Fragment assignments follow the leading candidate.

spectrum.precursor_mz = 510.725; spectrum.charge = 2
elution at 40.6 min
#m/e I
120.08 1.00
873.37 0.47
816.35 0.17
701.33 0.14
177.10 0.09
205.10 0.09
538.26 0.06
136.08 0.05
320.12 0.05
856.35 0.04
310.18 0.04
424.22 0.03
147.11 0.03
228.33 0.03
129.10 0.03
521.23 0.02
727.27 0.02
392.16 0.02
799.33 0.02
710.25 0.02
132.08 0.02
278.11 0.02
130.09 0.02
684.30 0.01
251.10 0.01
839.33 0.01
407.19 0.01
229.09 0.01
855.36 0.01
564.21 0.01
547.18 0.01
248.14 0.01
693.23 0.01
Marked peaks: 120.08 = Imm-F, 873.37 = y7, 816.35 = y6, 701.33 = y5, 177.10 = a2, 205.10 = b2, 538.26 = y4, 136.08 = Imm-Y, 320.12 = b3, 856.35 = y7-17, 310.18 = y2, 424.22 = y3, 147.11 = y1, 129.10 = y1-18, 521.23 = y4-17, 392.16 = int YNN, 799.33 = y6-17, 278.11 = int YN, 130.09 = y1-17, 684.30 = y5-17, 407.19 = y3-17, 229.09 = int NN, 855.36 = y7-18
Shortlist:
1. FGDYNNYK (99%)
Modified residues: none | Molecular formula: C47H61N11O15 | Matched intensity: 94% | Bond coverage: 7 of 7 | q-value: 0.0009 | Precursor neutral mass: 1019.435 Da

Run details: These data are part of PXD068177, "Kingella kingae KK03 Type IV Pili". The sample comes from Kingella kingae PYKK081. Recorded for this sample: strain: KK03; genotype: wild type; material: purified type IV pili; medium: chocolate agar. Protein cleavage by trypsin. Source instrument: Orbitrap Exploris 480.